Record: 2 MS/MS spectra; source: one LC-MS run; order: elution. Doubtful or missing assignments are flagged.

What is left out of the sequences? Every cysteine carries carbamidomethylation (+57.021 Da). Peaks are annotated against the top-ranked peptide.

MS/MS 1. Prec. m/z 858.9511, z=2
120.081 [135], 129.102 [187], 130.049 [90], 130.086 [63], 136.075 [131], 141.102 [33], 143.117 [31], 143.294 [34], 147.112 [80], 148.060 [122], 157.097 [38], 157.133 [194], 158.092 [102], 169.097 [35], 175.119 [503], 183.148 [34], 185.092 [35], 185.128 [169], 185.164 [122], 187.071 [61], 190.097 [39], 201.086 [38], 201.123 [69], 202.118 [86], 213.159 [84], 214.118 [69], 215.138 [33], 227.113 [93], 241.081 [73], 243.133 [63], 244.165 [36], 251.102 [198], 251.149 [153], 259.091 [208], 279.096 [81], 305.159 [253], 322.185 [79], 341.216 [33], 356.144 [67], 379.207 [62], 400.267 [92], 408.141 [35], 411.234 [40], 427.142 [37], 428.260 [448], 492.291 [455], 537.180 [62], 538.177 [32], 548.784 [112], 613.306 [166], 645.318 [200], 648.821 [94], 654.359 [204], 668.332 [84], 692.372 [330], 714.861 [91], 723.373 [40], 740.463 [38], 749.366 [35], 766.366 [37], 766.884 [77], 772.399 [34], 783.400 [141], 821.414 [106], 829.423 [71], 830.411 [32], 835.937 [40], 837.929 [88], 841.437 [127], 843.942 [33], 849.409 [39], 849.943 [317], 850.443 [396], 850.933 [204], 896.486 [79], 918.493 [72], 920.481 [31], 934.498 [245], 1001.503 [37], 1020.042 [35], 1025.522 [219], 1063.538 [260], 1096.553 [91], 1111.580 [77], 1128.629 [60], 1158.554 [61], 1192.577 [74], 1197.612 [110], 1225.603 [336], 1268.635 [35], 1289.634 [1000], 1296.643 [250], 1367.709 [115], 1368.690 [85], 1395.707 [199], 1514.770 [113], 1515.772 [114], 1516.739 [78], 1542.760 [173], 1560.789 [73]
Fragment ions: none
Possible sequences: no confident match

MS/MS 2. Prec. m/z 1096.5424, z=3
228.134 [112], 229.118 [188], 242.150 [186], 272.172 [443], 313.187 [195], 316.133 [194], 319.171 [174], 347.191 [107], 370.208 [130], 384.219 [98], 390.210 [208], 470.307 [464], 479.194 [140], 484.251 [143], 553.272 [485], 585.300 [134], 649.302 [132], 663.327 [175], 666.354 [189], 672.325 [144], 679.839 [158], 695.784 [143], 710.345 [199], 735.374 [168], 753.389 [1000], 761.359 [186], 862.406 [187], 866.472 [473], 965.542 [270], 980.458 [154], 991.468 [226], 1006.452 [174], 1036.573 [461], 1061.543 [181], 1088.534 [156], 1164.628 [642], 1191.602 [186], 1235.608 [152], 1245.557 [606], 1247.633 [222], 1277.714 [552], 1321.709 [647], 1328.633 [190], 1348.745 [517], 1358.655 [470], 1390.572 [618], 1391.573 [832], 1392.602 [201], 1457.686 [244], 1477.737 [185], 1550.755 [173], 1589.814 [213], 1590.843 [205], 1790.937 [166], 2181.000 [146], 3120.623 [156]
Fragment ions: none
Possible sequences: unidentified

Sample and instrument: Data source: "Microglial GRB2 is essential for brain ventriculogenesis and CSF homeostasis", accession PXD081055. Species of origin: Mus musculus. Sample details: material: whole brain; genotype: wild type (Grb2 fl/fl control). Proteins were digested with trypsin. Instrument used: Q Exactive Plus. Fragmentation used: HCD.